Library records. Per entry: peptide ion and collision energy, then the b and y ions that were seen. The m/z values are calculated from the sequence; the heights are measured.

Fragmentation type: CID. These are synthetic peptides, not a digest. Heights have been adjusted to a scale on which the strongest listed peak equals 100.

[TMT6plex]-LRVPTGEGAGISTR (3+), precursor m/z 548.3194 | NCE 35
175.12 21 y1
250.18 46 b2++
276.17 4 y2
299.72 7 b3++
343.25 7 b1
363.20 29 y3
398.77 4 b5++
427.28 14 b6++
474.74 7 y10++
476.28 11 y4
491.80 100 b7++
499.36 11 b2
520.31 32 b8++
523.27 21 y11++
533.30 93 y5
555.83 18 b9++
584.34 100 b10++
598.42 7 b3
604.34 21 y6
640.88 89 b11++
650.85 7 y13++
661.36 79 y7
684.40 71 b12++
734.92 46 b13++
790.41 11 y8
847.43 21 y9
948.47 7 y10
1045.53 7 y11

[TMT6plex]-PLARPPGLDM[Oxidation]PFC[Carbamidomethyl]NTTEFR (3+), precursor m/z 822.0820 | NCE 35
322.19 9 y2
573.85 100 b9++
647.36 9 b10++
769.42 36 b12++
773.84 9 y12++
1072.03 27 b17++
1145.56 9 b18++
1146.68 9 b9
1171.52 9 y9
1318.56 18 y10

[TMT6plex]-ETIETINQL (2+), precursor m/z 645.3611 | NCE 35
260.16 5 y2
359.21 4 b1
374.20 33 y3
460.26 4 b2
487.29 7 y4
573.34 18 b3
588.34 98 y5
702.39 24 b4
717.38 7 y6
803.43 16 b5
916.52 100 b6
931.51 5 y8
1030.56 18 b7

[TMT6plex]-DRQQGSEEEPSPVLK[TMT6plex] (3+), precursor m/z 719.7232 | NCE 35
315.18 1 b3++
343.24 22 y4++
345.20 9 b1
376.28 24 y1
386.76 2 y5++
407.72 1 b5++
435.29 9 y6++
451.24 2 b6++
489.36 47 y2
501.30 6 b2
515.76 26 b7++
580.28 40 b8++
588.43 12 y3
629.36 1 b3
644.80 100 b9++
685.48 62 y4
693.33 15 b10++
736.84 37 b11++
757.42 2 b4
772.51 15 y5
785.37 3 b12++
834.90 18 b13++
869.57 79 y6
891.45 14 b14++
901.47 2 b6
906.99 25 y14++
998.61 8 y7
1030.51 4 b7
1127.65 7 y8
1159.55 7 b8
1288.60 29 b9
1472.68 4 b11

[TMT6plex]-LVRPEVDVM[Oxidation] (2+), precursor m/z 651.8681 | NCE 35
343.25 2 b1
412.76 6 b5++
442.32 2 b2
462.30 2 b6++
480.74 2 y8++
519.81 100 b7++
569.35 27 b8++
598.42 5 b3
705.31 2 y6
923.59 1 b6
960.48 2 y8
1038.61 3 b7
1137.68 4 b8

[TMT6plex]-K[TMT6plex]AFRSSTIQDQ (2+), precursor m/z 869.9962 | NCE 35
587.43 2 b1
618.88 2 b7++
658.47 1 b2
675.42 4 b8++
739.45 6 b9++
796.96 100 b10++
805.53 22 b3
961.63 1 b4
1152.56 2 y10
1349.83 1 b8

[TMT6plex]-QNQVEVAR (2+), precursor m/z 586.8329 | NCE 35
175.12 14 y1
246.16 5 y2
345.22 43 y3
358.23 17 b1
472.27 13 b2
474.27 10 y4
600.33 20 b3
699.40 22 b4
701.39 8 y6
815.44 33 y7
828.44 100 b5
927.51 34 b6
998.55 47 b7

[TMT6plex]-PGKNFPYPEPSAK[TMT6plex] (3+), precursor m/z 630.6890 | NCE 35
256.67 3 b3++
316.20 41 y4++
376.28 29 y1
380.72 2 y5++
387.23 23 b5++
429.25 38 y6++
435.76 20 b6++
447.31 17 y2
510.78 1 y7++
512.34 13 b3
517.29 100 b7++
534.34 22 y3
559.31 25 y8++
565.81 11 b8++
626.38 10 b4
689.86 2 y10++
722.38 4 b11++
757.90 2 b12++
760.44 7 y5
773.45 30 b5
782.42 2 y12++
857.49 89 y6
870.50 3 b6
1020.56 7 y7
1033.57 34 b7
1117.61 11 y8
1259.66 3 b9
1506.82 1 y11